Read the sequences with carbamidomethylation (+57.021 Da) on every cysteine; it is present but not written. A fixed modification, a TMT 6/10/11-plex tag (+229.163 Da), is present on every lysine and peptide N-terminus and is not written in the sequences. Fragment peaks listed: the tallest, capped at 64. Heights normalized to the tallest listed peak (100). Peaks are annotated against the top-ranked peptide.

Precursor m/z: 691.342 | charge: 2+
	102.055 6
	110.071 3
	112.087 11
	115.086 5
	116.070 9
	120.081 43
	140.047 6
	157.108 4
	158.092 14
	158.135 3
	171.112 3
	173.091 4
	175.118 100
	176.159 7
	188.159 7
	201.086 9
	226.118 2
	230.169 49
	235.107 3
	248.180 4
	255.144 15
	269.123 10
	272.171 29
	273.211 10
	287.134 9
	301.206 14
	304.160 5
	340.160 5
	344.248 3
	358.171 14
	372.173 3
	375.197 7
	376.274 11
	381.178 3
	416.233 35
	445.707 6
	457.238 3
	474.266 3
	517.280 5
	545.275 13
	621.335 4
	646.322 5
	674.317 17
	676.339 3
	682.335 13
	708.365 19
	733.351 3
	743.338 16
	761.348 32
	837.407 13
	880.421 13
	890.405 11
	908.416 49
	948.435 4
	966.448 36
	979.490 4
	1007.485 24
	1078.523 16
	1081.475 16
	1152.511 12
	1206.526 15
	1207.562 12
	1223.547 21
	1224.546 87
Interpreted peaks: 175.118: y(1); 230.169: cleaved tag; 908.416: b(6); 120.081: imm(F); 966.448: y(8); 416.233: b(2); 761.348: b(5); 1007.485: b(7); 708.365: y(6); 674.317: b(4); 1081.475: y(9); 1078.523: b(8); 743.338: b(5)-H2O; 158.092: y(1)-NH3; 301.206: b(1); 358.171: y(3)-NH3; 837.407: y(7); 682.335: prec-H2O^2; 880.421: a(6); 545.275: b(3); 1207.562: b(9); 112.087: imm(R-NH3); 890.405: b(6)-H2O; 273.211: a(1); 287.134: y(2)-NH3; 201.086: internal AE; 375.197: y(3); 102.055: imm(E); 304.160: y(2); 646.322: a(4); 517.280: a(3); 173.091: internal AE-CO; 948.435: y(8)-H2O; 979.490: a(7); 621.335: y(5); 157.108: y(1)-H2O; 474.266: y(4); 733.351: a(5); 457.238: y(4)-NH3; 171.112: internal VA; 235.107: internal SF
Putative peptide: ADEESFVAER [99%]
Chemical formula: C56[13C]4H93N14[15N]O22
Theoretical neutral mass: 1380.6724 Da
Matched intensity: 71%
Bonds covered: 9 of 9
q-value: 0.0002
Protein match: Clathrin light chain (NEMVEDRAFT_v1g175828, A7SZR4)

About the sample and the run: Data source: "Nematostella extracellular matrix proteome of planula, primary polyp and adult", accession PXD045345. The sample comes from Nematostella vectensis. The sample: material: decellularized mesoglea (extracellular matrix). Proteins were subjected to digestion with trypsin. Recorded on Q Exactive.